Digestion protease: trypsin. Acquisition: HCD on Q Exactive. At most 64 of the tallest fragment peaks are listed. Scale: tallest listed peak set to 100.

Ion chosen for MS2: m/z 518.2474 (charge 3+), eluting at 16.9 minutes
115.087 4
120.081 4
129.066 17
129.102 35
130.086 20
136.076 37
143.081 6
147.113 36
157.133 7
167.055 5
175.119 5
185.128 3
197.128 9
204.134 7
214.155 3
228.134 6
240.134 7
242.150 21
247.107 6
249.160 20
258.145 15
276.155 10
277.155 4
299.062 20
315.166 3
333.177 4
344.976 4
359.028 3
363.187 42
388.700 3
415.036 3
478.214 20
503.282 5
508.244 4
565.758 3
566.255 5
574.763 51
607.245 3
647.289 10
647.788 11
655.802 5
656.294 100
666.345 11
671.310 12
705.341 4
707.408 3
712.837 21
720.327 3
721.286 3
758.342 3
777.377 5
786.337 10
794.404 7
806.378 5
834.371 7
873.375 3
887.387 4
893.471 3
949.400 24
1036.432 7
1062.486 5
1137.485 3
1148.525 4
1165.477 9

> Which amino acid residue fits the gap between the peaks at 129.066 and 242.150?
The two peaks differ by 113.084; this matches leucine or isoleucine (L/I), residue mass 113.084.

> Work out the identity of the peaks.
y1 +K = 147.113, y2 +E = 276.155, y3 +S = 363.187, y4 +N(+0.98) = 478.214, y6 +NL = 705.341, y10 = 1148.525, y10 2+ = 574.763, y11 2+ +Y = 656.294, y12 2+ +I = 712.837, b2 +GA = 129.066, b3 +I = 242.150, y1-H2O = 129.102, y1-NH3 = 130.086, y2-H2O = 258.145, y9-H2O 2+ = 508.244, y10-H2O 2+ = 565.758, y10-NH3 2+ = 566.255, y11-H2O 2+ = 647.289, a3 = 214.155, internal-AI-CO = 157.133, internal-AI = 185.128, internal-NL = 228.134, internal-IY-CO = 249.160, internal-IY = 277.155, imm(Y) = 136.076, y11-H2O 2+ M+1 = 647.788

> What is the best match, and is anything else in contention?
GAIYDGRDNLN(+0.98)SEK (secure, 99%)